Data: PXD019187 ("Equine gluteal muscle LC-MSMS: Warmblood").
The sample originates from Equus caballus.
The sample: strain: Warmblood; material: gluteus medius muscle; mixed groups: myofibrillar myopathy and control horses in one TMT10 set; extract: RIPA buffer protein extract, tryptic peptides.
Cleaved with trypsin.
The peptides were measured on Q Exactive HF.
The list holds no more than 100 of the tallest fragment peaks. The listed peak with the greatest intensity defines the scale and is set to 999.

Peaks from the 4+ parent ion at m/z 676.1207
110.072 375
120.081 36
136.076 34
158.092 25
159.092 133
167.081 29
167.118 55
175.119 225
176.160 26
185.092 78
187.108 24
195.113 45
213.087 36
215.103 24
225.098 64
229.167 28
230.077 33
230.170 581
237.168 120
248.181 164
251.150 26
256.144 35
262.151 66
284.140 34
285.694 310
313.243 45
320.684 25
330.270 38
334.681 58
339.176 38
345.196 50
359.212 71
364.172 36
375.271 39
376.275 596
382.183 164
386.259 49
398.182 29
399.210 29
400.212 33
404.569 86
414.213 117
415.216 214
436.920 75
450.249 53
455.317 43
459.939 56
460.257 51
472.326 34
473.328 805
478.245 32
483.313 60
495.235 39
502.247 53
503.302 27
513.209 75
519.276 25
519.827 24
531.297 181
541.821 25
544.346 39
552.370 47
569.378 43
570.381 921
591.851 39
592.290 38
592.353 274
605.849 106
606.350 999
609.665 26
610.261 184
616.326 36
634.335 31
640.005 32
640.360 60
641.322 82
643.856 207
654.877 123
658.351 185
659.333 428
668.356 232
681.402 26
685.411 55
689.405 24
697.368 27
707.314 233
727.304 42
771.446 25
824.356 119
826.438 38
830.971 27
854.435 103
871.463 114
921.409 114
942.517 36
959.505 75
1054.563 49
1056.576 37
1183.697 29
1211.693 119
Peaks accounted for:
110.072  Imm-H
159.092  Imm-W
167.118  internal PP-CO
185.092  internal DP-CO
187.108  internal DV-CO
195.113  internal PP
213.087  internal DP
215.103  internal DV
230.077  internal ND
230.170  cleaved tag
237.168  y2^2+
256.144  internal PW-CO
284.140  internal PW
285.694  y3^2+
334.681  b4^2+
359.212  b1
376.275  y1
398.182  internal PWN
404.569  b6^3+
436.920  b7^3+
455.317  y2-H2O
460.257  b2
473.328  y2
478.245  internal PPPW
495.235  internal PPWN
503.302  a3
513.209  internal PWND
531.297  b3
544.346  internal WK(tmt)
552.370  y3-H2O
570.381  y3
592.290  internal PPPWN
606.350  b6^2+
610.261  internal PPWND
640.005  b12^3+
640.360  a4
654.877  b7^2+
668.356  b4
681.402  internal HWK(tmt)
685.411  y4
697.368  y10^2+
707.314  internal PPPWND
727.304  internal PWNDVD
826.438  a5
854.435  b5
959.505  b12^2+
1183.697  a6
1211.693  b6
Best match: (tmt)-ETAHWK(tmt)PPPWNDVDPPK(tmt)
Est. probability: 99%
Other candidates: -
Mods: a TMT 6/10/11-plex tag on the N-terminus, a TMT 6/10/11-plex tag on K6 and a TMT 6/10/11-plex tag on K17
Molecular formula: C118[13C]12H192N27[15N]3O32
Calculated monoisotopic mass: 2700.4633 Da
Precursor mass error: -3.5 ppm
Cleavages seen: 12 of 16
Protein: NADH dehydrogenase [ubiquinone] iron-sulfur protein 2, mitochondrial (NDUFS2, A0A9L0SFL8)
Organism: Equus caballus
Order not fixed by the main ion series: P8-D12